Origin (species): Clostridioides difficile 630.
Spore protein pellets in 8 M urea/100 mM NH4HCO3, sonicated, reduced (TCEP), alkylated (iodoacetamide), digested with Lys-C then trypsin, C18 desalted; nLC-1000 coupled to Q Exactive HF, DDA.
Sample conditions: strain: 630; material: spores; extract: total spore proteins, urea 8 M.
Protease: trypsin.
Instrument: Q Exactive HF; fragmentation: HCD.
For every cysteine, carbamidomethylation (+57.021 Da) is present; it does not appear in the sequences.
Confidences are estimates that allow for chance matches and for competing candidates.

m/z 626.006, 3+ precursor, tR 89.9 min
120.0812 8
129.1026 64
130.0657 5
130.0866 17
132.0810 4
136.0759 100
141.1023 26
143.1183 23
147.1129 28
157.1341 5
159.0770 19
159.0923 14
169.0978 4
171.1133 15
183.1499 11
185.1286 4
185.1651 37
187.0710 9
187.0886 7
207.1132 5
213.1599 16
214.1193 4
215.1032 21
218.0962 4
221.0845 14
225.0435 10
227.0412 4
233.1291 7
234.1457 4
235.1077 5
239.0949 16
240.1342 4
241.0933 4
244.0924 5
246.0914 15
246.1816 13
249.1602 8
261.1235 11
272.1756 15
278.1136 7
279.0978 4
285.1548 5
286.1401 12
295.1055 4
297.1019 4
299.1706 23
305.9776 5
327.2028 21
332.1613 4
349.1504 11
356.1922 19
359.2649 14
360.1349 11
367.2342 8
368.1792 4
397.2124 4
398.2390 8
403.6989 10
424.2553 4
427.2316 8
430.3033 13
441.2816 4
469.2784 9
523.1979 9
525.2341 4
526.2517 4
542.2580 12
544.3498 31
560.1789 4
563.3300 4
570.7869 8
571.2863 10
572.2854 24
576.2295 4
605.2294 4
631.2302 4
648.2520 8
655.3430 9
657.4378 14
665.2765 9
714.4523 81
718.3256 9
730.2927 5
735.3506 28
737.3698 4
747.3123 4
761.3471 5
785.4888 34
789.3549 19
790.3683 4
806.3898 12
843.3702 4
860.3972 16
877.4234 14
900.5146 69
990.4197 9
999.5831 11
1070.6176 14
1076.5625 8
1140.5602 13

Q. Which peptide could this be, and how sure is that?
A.
1. IVNMNYAAVDAGINALVK | 99%

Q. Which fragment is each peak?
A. 129.1026 = y1-H2O, 130.0866 = y1-NH3, 136.0759 = imm Y, 143.1183 = int AV-CO, 147.1129 = y1, 157.1341 = int AL-CO, 159.0770 = int DA-CO, 171.1133 = int AV, 185.1286 = int AL, 185.1651 = a2, 187.0710 = int DA, 207.1132 = int YA-CO, 213.1599 = b2, 214.1193 = int VN, 215.1032 = int VD, 218.0962 = int NM-CO, 235.1077 = int YA, 244.0924 = int DAG, 246.0914 = int NM, 246.1816 = y2, 278.1136 = int NY, 285.1548 = int GIN, 286.1401 = int AVD, 299.1706 = int INA, 327.2028 = b3, 349.1504 = int NYA, 356.1922 = int AGIN, 359.2649 = y3, 360.1349 = int NMN, 398.2390 = int NALV, 430.3033 = y4, 523.1979 = int NMNY, 544.3498 = y5, 572.2854 = b5, 714.4523 = y7, 718.3256 = b6-NH3, 735.3506 = b6, 785.4888 = y8, 789.3549 = b7-NH3, 806.3898 = b7, 860.3972 = b8-NH3, 877.4234 = b8, 900.5146 = y9, 999.5831 = y10, 1070.6176 = y11

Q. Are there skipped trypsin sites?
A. It has none.

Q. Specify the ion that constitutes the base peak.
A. m/z 136.0759 = imm Y; the immonium ion of tyrosine.

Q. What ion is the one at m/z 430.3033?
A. The signal at m/z 430.3033 corresponds to y4, namely the last 4 residues (ALVK), charge 1+.